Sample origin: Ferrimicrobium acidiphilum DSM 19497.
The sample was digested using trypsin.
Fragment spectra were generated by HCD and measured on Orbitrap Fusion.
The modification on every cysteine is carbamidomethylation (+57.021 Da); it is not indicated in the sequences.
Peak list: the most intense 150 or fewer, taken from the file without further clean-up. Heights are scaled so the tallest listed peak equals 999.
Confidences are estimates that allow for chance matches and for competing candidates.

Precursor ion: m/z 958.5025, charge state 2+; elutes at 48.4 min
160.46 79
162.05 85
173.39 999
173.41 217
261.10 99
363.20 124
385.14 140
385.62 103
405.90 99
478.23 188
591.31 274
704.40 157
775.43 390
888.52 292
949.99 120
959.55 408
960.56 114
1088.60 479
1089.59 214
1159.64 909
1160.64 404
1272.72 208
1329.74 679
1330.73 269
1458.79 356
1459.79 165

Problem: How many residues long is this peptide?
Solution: A total of 19 residues.

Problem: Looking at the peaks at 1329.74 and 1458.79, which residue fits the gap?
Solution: Gap: 129.05 | Match: glutamate (E) | Residue mass: 129.04

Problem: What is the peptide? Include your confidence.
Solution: ALDGTEGLAEALAIIDSTR, 0.99

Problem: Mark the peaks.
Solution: y11 = 1159.64, y13 = 1329.74, y10 = 1088.60, y11 isotope = 1160.64, y7 = 775.43, y14 = 1458.79, y8 = 888.52, y5 = 591.31, y10 isotope = 1089.59, y12 = 1272.72, y4 = 478.23, y14 isotope = 1459.79, y6 = 704.40, y3 = 363.20, parent-NH3^2+ = 949.99

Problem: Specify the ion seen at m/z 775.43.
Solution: Ion y7 is the peak at m/z 775.43: the last 7 residues (AIIDSTR), charge 1+.